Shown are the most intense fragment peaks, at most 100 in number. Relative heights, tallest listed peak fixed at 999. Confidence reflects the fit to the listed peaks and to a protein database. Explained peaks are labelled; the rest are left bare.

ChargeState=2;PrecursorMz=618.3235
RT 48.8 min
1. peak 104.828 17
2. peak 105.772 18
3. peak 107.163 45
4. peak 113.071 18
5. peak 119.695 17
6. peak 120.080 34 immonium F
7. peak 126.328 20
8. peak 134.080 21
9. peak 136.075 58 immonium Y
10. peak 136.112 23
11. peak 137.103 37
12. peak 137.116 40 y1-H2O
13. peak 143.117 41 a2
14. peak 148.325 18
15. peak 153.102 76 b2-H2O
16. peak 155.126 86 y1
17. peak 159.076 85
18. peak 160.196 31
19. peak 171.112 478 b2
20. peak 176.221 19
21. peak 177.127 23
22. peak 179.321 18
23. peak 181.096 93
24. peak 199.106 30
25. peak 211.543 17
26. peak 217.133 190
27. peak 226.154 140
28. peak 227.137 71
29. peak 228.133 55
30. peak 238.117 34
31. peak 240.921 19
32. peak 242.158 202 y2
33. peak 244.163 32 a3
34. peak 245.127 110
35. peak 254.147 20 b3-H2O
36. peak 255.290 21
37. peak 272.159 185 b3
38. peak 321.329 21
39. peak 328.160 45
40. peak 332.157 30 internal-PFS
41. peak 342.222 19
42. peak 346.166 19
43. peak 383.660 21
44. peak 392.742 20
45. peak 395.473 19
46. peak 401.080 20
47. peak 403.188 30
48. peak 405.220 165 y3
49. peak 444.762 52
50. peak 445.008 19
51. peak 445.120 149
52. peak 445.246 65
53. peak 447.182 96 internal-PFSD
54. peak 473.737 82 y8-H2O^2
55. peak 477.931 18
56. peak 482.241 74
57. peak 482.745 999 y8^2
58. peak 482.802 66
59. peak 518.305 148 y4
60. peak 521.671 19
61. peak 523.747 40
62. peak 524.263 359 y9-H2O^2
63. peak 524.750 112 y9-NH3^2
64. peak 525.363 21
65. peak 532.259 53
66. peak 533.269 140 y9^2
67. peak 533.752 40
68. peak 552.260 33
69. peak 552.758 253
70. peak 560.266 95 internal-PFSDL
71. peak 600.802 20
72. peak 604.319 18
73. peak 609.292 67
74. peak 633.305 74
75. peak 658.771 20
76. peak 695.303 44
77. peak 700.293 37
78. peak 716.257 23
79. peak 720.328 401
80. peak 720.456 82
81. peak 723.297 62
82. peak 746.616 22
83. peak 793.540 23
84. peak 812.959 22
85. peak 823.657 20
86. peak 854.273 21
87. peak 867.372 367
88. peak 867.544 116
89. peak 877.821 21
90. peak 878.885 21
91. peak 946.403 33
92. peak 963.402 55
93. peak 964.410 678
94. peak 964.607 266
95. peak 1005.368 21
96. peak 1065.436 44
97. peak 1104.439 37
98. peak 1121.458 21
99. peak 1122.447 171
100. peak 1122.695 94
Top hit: IGTPFSDLYSK[Label:13C(6)15N(2)]
Match confidence: 0.99
Mods: a heavy SILAC label on K11
Theoretical neutral mass: 1234.6325 Da
Matched intensity: 40%
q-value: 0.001
Source protein: Uncharacterized protein YfeY (yfeY, P76537)
Position in protein: 122-132
Protein's organism: Escherichia coli
Observed mass: 1234.632 Da
Stretches of unproven order: I1-G2, P4-D7

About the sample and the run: Species of origin: Escherichia coli. The protease used was trypsin. Which instrument and fragmentation? LTQ Orbitrap Elite and HCD.